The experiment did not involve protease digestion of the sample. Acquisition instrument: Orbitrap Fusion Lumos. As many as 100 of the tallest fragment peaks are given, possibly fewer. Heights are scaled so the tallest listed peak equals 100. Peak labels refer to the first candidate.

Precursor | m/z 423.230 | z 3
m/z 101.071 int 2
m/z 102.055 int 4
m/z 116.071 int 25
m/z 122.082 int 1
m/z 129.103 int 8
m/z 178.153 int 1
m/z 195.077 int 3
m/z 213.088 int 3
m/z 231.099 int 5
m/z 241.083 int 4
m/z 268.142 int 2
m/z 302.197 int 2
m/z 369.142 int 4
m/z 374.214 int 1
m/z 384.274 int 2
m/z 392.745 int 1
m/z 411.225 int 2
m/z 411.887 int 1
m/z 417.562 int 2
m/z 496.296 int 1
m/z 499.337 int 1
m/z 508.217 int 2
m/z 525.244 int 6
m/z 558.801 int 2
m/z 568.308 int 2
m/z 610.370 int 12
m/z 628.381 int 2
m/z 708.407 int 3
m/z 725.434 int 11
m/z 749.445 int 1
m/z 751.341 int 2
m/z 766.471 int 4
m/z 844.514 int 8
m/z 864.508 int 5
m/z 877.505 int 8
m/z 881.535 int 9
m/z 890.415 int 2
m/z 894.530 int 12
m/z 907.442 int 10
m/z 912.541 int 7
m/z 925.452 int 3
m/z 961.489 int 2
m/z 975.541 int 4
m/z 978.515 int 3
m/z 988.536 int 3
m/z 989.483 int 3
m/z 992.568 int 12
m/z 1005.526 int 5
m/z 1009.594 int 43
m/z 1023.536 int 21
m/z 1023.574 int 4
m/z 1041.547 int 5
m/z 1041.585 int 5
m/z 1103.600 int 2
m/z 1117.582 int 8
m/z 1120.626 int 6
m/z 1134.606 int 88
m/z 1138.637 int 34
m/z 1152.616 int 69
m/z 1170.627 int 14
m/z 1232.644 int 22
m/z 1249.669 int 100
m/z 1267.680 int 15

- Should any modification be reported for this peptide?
  No.

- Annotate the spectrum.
  101.071: imm(Q) | 102.055: a1+ | 116.071: y1+ | 231.099: a2+ | 241.083: b2-H2O+ | 369.142: b3-H2O+ | 384.274: RVK internal | 496.296: y8-H2O++ | 499.337: y4+ | 525.244: b4-H2O+ | 610.370: y5-H2O+ | 628.381: y5+ | 708.407: y6-NH3+ | 725.434: y6+ | 751.341: b6-H2O+ | 864.508: y7-NH3+ | 881.535: y7+ | 907.442: b7-H2O+ | 925.452: b7+ | 992.568: y8-NH3+ | 1009.594: y8+ | 1120.626: y9-H2O+ | 1134.606: b9-H2O+ | 1138.637: y9+ | 1152.616: b9+ | 1267.680: p+

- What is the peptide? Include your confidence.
  EEQRPERVKP
How sure: 99%

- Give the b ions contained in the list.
  b7 and b9.

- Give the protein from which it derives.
  Translationally-controlled tumor protein (TPT1, P13693), residues 104 to 113.

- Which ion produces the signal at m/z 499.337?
  Ion y4+ is the peak at m/z 499.337: the last 4 residues (RVKP), charge 1+.

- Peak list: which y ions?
  y1, y4, y5, y6, y7, y8 and y9.